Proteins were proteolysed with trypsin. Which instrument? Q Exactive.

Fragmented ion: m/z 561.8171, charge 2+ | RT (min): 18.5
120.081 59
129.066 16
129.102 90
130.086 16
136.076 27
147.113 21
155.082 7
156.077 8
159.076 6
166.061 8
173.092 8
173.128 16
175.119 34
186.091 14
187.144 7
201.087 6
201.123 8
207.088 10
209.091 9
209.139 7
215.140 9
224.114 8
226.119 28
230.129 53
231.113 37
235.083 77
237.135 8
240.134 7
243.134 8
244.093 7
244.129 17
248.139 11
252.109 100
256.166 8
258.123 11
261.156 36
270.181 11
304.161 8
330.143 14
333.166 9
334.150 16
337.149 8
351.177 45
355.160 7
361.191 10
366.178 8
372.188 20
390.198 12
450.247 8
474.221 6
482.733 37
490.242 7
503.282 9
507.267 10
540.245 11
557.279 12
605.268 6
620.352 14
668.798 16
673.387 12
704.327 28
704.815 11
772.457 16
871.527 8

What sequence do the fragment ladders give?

The precursor at m/z 561.8171 with charge 2+ has a neutral mass of 1121.620 Da.

Reading the y ions from the C-terminus, with water plus a proton (19.018) as the start:
y1 147.113: +128.095 = K
y2 261.156: +114.043 = N
y3 390.198: +129.042 = E
y4 503.282: +113.084 = L/I
y6 673.387: +170.105 = possibly A + V, or G + L/I (order not shown)
y7 772.457: +99.070 = V
y8 871.527: +99.070 = V
Delta mass, final y ion to intact peptide (MH+): 251.10 = possibly H + N (order not shown)

b series read N-terminus first; origin at a proton (1.007):
b2 252.109: +251.102 = possibly H + N (order not shown)
b3 351.177: +99.068 = V
b4 450.247: +99.070 = V
b5 507.267: +57.020 = G
b6 620.352: +113.085 = L/I

These singly charged ions give only part of the sequence: {251.102}VVGLLENK. Each L may be isoleucine.

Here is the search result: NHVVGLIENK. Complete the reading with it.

The gap of 251.102 is NH, calculated 251.102.
Peptide mass: 1121.619 Da (calculated).

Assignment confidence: very high
Explained peaks: y1 147.113 | y2 261.156 | y3 390.198 | y4 503.282 | y6 673.387 | y7 772.457 | y8 871.527 | b2 252.109 | b3 351.177 | b4 450.247 | b5 507.267 | b6 620.352 | y1-H2O 129.102 | y1-NH3 130.086 | y2-NH3 244.129 | y3-H2O 372.188 | b2-NH3 235.083 | b3-H2O 333.166 | b3-NH3 334.150 | b5-NH3 490.242 | a2 224.114 | internal-VVG 256.166 | internal-VGL 270.181